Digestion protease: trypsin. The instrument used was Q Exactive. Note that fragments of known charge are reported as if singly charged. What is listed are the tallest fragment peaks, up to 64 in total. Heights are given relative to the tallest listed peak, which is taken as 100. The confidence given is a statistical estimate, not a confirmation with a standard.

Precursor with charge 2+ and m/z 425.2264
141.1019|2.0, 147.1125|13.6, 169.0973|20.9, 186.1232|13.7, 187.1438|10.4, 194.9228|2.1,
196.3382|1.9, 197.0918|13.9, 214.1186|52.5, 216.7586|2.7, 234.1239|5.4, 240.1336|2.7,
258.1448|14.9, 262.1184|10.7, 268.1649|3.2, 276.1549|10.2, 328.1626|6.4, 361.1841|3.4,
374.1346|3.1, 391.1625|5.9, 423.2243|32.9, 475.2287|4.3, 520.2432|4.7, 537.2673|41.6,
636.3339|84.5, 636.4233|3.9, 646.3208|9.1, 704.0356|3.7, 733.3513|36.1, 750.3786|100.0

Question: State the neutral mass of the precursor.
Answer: 848.438 Da, where the mass equals 2 times (m/z − 1.00728).

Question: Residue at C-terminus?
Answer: Residue: lysine (K).

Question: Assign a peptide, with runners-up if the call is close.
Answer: VNVNFEK (almost certain)

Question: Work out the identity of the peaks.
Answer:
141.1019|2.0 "unassigned", 147.1125|13.6 "y1+", 169.0973|20.9 "unassigned", 186.1232|13.7 "a2+", 187.1438|10.4 "unassigned", 194.9228|2.1 "unassigned",
196.3382|1.9 "unassigned", 197.0918|13.9 "b2-NH3+", 214.1186|52.5 "b2+", 216.7586|2.7 "unassigned", 234.1239|5.4 "internal-NF-CO", 240.1336|2.7 "unassigned",
258.1448|14.9 "y2-H2O+", 262.1184|10.7 "internal-NF", 268.1649|3.2 "unassigned", 276.1549|10.2 "y2+", 328.1626|6.4 "internal-NVN", 361.1841|3.4 "internal-VNF",
374.1346|3.1 "unassigned", 391.1625|5.9 "internal-NFE", 423.2243|32.9 "y3+", 475.2287|4.3 "internal-NVNF", 520.2432|4.7 "y4-NH3+", 537.2673|41.6 "y4+",
636.3339|84.5 "y5+", 636.4233|3.9 "unassigned", 646.3208|9.1 "unassigned", 704.0356|3.7 "unassigned", 733.3513|36.1 "y6-NH3+", 750.3786|100.0 "y6+"

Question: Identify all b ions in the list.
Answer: b2.

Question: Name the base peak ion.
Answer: Assignment for m/z 750.3786: y6+, i.e. the last 6 residues (NVNFEK), charge 1+.

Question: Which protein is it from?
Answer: Prostaglandin E synthase 3 (PTGES3, Q15185), residues 27 to 33.